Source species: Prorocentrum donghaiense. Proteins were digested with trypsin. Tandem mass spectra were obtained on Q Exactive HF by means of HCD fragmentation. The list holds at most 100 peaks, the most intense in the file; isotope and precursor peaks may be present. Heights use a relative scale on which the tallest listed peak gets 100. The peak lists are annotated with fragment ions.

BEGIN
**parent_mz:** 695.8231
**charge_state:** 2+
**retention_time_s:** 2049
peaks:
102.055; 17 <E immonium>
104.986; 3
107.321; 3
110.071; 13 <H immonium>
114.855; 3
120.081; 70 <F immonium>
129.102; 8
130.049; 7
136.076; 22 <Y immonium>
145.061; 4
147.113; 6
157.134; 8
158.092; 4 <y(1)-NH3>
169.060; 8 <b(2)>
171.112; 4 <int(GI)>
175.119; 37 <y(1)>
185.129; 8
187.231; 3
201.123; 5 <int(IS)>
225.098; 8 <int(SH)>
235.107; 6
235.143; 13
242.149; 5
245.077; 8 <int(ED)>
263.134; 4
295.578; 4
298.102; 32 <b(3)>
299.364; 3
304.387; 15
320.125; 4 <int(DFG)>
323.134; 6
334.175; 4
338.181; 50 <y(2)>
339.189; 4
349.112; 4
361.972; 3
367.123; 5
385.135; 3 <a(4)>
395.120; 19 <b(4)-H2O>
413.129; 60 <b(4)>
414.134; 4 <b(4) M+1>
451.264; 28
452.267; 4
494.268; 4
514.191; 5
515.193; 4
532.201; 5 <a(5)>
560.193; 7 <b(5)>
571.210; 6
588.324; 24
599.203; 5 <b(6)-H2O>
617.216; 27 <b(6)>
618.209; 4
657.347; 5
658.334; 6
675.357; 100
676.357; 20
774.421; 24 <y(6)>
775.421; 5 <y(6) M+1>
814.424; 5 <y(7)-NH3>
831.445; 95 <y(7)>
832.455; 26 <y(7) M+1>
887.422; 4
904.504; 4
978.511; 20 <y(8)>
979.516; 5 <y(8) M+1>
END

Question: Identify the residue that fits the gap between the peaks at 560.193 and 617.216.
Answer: Observed difference: 57.023. Matching residue: glycine (G). Residue mass: 57.021.

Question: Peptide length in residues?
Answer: Peptide length = 12 residues.

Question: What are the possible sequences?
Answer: [-17.0265]-QGEDFGISHVYR (0.99)